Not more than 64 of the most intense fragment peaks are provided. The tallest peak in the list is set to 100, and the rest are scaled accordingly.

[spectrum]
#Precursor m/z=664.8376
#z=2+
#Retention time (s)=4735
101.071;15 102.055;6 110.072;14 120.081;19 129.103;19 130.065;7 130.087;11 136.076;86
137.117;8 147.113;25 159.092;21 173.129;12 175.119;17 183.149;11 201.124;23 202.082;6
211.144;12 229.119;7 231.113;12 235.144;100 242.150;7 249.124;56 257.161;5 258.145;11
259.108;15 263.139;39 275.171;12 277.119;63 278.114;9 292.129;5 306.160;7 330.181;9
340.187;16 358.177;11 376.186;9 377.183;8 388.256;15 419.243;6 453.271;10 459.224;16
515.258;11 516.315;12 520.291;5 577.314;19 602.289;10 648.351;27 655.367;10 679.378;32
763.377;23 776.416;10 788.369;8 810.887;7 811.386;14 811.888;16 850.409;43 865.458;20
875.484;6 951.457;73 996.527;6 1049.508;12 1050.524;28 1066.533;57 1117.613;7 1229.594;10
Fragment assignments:
  147.113 y1
  275.171 y2
  388.256 y3
  516.315 y4
  679.378 y5
  865.458 y6
  1066.533 y8
  1229.594 y9
  263.139 b2
  377.183 b3
  129.103 y1-H2O
  130.087 y1-NH3
  257.161 y2-H2O
  258.145 y2-NH3
  1049.508 y8-NH3
  235.144 a2
  101.071 immonium Q
  136.076 immonium Y
  159.092 immonium W
Putative peptide: VYNSWYQLQK
Probability: 0.99
Formula: C63H89N15O17; Mass error: +3.4 ppm; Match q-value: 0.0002; Protein match: Serendipity locus protein delta (Sry-delta, P07664); Location: 202-211; Neutral mass: 1327.661 Da; Order not shown by the fragments: none

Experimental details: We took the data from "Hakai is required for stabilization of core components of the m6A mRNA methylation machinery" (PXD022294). The sample material stems from Drosophila melanogaster. Recorded for this sample: strain: S2R+; material: cells; silac mix: Hakai knockdown (heavy) vs lacZ control knockdown (light), forward. Peptides were produced with trypsin as the protease. Instrument used: Q Exactive Plus. Fragmentation used: HCD.